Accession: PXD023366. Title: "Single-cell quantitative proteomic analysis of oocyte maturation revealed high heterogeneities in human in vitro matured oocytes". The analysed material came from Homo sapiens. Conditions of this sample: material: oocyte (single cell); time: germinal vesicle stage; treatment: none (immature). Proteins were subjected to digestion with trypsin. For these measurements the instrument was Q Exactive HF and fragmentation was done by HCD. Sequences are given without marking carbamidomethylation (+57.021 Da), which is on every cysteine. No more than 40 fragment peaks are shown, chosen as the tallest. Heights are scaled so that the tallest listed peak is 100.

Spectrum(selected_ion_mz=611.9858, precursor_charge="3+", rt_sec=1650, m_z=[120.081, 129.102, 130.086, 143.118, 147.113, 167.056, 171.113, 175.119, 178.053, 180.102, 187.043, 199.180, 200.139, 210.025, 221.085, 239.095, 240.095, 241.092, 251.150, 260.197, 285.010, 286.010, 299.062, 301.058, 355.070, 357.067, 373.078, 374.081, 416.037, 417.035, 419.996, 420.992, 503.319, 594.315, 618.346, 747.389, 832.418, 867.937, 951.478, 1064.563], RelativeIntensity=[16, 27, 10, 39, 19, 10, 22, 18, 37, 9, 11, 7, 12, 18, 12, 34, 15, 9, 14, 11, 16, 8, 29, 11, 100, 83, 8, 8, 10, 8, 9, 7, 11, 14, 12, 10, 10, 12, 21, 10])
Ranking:
* VANNQDKLGFEDGSVLK [99%]
Mods: none
Formula: C79H128N22O28
Matched intensity: 31%
Bond coverage: 9 of 16
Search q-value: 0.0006
Source protein: Ubiquitin carboxyl-terminal hydrolase isozyme L1 (UCHL1, P09936)
Organism: Homo sapiens
Measured neutral mass: 1832.936 Da
Termini: one end was not made by the enzyme
Residues whose order the peaks leave open: N3-K7, G9-F10, G13-V15
Assignments: {"a2": 143.118, "y1-H2O": 129.102, "b2": 171.113, "y9": 951.478, "y1": 147.113, "immonium F": 120.081, "y6": 618.346, "y16++": 867.937, "y2": 260.197, "y5": 503.319, "y1-NH3": 130.086, "y10": 1064.563, "y7": 747.389, "y15++": 832.418}